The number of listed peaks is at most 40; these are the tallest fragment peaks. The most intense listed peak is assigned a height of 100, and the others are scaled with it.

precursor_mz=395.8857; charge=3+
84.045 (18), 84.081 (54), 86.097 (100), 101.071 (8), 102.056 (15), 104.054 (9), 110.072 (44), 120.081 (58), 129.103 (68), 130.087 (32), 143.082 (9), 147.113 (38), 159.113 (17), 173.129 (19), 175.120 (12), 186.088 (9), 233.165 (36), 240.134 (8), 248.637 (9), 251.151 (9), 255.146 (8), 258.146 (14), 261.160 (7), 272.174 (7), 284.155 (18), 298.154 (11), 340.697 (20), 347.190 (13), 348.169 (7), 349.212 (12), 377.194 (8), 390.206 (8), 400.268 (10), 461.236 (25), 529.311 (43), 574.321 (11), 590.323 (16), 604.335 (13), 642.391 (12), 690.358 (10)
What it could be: {"HKFQALNAEK": "strong"}
Formula: C53H84N16O15
Calculated monoisotopic mass: 1184.6302 Da
Intensity explained: 62%
Bond coverage: 4 of 9
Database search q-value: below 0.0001
Species: Mus musculus
Stretches of unproven order: H1-A5, A8-E9
Peak assignments: y1 at 147.113, y3 at 347.190, y4 at 461.236, y5 at 574.321, y1-H2O at 129.103, y1-NH3 at 130.087, y2-H2O at 258.146, b5-NH3++ at 298.154, precursor-NH3+++ at 390.206, int. NA at 186.088, imm E-H2O at 84.045, imm K-NH3 at 84.081, imm L/I at 86.097, imm Q at 101.071, imm E at 102.056, imm H at 110.072, imm F at 120.081

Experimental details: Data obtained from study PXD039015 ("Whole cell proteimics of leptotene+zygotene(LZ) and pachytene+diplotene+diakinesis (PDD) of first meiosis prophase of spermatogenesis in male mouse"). Taxonomy: Mus musculus. Digestion was done with trypsin. MS2 spectra: HCD, acquired on Q Exactive Plus.